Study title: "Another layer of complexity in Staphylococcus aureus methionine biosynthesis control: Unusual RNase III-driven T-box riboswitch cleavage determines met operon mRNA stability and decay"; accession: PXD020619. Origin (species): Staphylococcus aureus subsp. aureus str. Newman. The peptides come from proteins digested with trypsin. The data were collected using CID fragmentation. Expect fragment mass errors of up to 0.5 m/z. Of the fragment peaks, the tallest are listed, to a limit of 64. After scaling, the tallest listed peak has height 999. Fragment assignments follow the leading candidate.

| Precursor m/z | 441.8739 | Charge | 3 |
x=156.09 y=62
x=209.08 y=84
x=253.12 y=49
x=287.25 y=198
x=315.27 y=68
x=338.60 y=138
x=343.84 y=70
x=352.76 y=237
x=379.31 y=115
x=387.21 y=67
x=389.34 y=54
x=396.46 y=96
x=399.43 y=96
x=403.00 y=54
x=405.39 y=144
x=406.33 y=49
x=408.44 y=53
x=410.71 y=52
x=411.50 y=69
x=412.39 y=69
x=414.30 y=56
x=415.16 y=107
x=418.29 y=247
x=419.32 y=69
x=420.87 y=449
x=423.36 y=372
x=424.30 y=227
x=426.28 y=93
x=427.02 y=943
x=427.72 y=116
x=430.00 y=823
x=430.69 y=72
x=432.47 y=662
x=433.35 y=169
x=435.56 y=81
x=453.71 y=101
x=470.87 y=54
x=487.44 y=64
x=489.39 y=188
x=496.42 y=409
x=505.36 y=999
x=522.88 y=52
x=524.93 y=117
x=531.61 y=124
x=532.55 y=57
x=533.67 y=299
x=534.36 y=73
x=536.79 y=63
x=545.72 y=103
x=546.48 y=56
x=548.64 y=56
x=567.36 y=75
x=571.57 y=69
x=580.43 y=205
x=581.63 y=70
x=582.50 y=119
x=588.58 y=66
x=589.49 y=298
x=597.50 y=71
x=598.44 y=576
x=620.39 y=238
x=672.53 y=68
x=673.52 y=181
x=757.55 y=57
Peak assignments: 287.25 (a2) | 315.27 (b2) | 352.76 (b5^2+) | 379.31 (y7^2+) | 396.46 (b6^2+) | 399.43 (y10^3+) | 418.29 (y4) | 419.32 (y4 isotope) | 453.71 (b7^2+) | 489.39 (b8^2+) | 505.36 (y9^2+) | 545.72 (b9^2+) | 567.36 (b4) | 580.43 (b10-18^2+) | 589.49 (b10^2+ or y10-18^2+) | 598.44 (y10^2+) | 620.39 (y6) | 757.55 (y7)
Top hit: (+57.02)-AWHDHSDAISK [0.60]